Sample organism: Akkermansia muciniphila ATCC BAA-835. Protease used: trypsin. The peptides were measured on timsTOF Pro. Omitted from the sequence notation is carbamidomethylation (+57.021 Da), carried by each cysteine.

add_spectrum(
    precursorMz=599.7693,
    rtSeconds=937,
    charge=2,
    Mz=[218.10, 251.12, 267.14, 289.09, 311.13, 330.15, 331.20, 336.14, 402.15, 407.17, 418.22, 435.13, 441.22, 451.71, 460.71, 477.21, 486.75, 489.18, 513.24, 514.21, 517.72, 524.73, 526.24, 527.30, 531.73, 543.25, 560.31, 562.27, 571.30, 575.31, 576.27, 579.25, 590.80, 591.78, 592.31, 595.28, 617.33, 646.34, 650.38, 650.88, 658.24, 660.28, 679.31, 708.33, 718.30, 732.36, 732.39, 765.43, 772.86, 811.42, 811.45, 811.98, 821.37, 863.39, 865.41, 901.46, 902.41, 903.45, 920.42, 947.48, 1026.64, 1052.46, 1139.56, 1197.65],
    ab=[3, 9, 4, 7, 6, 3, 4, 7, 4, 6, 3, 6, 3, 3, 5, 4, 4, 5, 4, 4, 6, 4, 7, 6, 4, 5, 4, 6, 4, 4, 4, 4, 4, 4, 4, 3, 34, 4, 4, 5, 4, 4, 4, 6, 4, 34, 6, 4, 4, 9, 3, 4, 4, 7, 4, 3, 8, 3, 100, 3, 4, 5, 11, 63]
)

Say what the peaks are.
560.31 → y5
617.33 → y6
732.36 → y7
863.39 → y8
920.42 → y9
460.71 → y9(2+)
526.24 → y10(2+)
336.14 → b3
902.41 → y9-H2O
451.71 → y9-H2O(2+)
517.72 → y10-NH3(2+)
251.12 → a2
435.13 → internal MGMN(+0.98)

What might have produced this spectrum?
FMGMN(+0.98)GSANLR
Posterior probability: 99%

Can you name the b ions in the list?
b3.

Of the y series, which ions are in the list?
y5, y6, y7, y8, y9 and y10.